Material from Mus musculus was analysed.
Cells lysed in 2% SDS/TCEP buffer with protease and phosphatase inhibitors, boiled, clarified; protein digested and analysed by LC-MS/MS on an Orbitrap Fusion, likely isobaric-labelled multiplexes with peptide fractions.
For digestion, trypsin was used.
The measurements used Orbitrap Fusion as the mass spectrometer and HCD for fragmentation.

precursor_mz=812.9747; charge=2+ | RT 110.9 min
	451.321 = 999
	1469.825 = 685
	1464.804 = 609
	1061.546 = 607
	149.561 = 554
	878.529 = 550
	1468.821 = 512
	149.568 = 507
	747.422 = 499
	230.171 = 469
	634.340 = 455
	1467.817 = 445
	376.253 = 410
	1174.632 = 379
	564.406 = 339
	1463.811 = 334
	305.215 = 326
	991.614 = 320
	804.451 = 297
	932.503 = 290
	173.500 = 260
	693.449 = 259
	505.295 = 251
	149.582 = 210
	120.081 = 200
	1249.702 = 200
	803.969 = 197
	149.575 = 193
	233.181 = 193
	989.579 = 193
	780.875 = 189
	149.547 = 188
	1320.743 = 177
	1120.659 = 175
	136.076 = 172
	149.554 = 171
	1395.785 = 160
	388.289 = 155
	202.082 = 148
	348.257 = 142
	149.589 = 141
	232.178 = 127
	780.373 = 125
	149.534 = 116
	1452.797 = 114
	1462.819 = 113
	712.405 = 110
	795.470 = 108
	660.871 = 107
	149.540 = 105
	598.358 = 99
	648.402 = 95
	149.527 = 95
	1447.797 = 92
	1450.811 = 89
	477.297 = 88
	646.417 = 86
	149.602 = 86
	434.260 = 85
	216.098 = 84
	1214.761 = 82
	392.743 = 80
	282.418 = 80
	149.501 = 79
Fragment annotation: 451.321 [y1 +K[TMTpro]], 564.406 [y2 +L], 693.449 [y3 +E], 878.529 [y5 +GQ], 991.614 [y6 +L], 1120.659 [y7 +E], 1249.702 [y8 +E], 376.253 [b1 +[TMTpro]-A], 505.295 [b2 +E], 634.340 [b3 +E], 747.422 [b4 +L], 804.451 [b5 +G], 932.503 [b6 +Q], 1061.546 [b7 +E], 1174.632 [b8 +L], 348.257 [a1], 477.297 [a2], 803.969 [prec-18^2+], 305.215 [intact tag]
Likeliest peptide: [TMTpro]-AEELGQELK[TMTpro], 99%
Modifications: a TMTpro tag on the N-terminus and a TMTpro tag on K9
Calculated monoisotopic mass: 1623.9329 Da
Mass error: +1.2 ppm
Intensity explained: 43%
Bond coverage: 8 of 8
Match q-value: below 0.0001
Precursor neutral mass: 1623.935 Da